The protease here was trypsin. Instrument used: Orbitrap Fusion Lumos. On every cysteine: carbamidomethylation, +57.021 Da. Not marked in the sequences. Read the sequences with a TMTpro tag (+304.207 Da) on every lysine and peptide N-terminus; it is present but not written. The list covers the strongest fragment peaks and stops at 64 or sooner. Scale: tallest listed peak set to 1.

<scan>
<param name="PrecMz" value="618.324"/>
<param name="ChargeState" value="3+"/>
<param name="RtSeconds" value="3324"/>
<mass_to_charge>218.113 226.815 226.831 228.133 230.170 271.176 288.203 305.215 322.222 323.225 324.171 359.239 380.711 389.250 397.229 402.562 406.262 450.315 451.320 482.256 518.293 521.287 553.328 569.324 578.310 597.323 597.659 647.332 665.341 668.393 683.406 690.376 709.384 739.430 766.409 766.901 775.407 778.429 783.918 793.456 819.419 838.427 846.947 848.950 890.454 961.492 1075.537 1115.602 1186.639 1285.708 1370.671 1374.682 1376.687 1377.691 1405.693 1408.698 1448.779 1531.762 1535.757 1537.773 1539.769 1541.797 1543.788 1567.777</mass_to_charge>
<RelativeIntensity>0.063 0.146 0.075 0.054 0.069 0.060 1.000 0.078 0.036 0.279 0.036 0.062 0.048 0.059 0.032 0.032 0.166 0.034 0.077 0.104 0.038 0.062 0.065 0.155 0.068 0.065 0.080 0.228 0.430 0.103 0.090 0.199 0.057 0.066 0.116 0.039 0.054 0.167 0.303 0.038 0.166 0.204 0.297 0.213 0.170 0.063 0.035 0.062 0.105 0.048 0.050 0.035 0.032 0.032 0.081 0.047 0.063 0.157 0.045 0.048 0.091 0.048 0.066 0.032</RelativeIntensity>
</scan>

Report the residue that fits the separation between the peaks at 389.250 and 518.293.
The residue matching the gap of 129.043 is glutamate (E), residue mass 129.043.

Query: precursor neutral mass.
Neutral mass: 1851.950 Da; formula: (m/z − 1.00728) × 3.

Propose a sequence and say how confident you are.
TN(deam)GSLNAAEATETLR (99%)

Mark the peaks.
228.133: int(LN); 271.176: y2-NH3; 288.203: y2; 305.215: intact tag; 389.250: y3; 406.262: b1; 518.293: y4; 521.287: b2; 578.310: b3; 647.332: b4-H2O; 665.341: b4; 690.376: y6; 778.429: b5; 819.419: y7; 890.454: y8; 961.492: y9; 1075.537: y10